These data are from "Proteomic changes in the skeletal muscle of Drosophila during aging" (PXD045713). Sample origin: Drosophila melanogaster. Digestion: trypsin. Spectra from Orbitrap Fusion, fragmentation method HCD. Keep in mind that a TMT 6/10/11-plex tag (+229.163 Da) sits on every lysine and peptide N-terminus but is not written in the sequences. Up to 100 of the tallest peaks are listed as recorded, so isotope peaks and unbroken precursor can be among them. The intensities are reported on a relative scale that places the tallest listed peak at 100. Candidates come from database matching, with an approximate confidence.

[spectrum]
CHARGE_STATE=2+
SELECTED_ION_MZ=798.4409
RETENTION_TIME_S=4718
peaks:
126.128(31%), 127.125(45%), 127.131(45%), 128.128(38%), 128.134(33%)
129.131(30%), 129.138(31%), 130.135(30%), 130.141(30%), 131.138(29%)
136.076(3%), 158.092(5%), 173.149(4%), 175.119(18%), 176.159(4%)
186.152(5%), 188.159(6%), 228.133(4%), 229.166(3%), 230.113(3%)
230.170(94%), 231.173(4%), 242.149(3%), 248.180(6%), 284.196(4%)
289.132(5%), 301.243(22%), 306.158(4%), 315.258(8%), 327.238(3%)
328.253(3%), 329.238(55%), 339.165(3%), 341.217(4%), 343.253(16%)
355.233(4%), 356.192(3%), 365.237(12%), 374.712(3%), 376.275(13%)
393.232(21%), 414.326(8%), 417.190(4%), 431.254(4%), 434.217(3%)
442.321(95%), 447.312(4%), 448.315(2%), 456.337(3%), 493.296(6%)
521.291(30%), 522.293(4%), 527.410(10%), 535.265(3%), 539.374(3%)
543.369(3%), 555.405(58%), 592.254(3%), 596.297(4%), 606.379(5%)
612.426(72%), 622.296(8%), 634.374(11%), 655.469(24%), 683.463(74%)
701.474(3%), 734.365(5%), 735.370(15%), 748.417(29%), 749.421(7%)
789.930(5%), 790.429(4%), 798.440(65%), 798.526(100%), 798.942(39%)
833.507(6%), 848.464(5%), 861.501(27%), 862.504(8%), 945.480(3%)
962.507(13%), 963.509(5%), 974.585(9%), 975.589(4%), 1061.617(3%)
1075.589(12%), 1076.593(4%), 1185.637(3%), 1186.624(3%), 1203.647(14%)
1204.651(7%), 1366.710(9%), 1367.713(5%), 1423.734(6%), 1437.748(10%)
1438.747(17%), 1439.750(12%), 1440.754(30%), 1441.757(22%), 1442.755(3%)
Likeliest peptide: YQINLISTQMR, probability 0.99
PTMs: only the fixed ones
Chemical formula: C67[13C]4H119N18[15N]O20S
Explained intensity: 53%
Fragment assignments:
175.119	y1
306.158	y2
434.217	y3
535.265	y4
622.296	y5
848.464	y7
962.507	y8
1075.589	y9
1203.647	y10
393.232	b1
521.291	b2
634.374	b3
748.417	b4
861.501	b5
974.585	b6
1061.617	b7
158.092	y1-17
289.132	y2-17
417.190	y3-17
945.480	y8-17
1185.637	y10-18
1186.624	y10-17
365.237	a1
493.296	a2
606.379	a3
833.507	a5
789.930	precursor-17(2+)
798.440	precursor(2+)
341.217	internal INL
356.192	internal QIN
136.076	immonium Y
230.170	intact tag
126.128	tag reporter
127.125	tag reporter
127.131	tag reporter
128.128	tag reporter
128.134	tag reporter
129.131	tag reporter
129.138	tag reporter
130.135	tag reporter
130.141	tag reporter
131.138	tag reporter
231.173	intact tag iso1
522.293	b2 iso1
749.421	b4 iso1
790.429	precursor-17(2+) iso1
798.942	precursor(2+) iso1
862.504	b5 iso1
963.509	y8 iso1
975.589	b6 iso1
1076.593	y9 iso1
1204.651	y10 iso1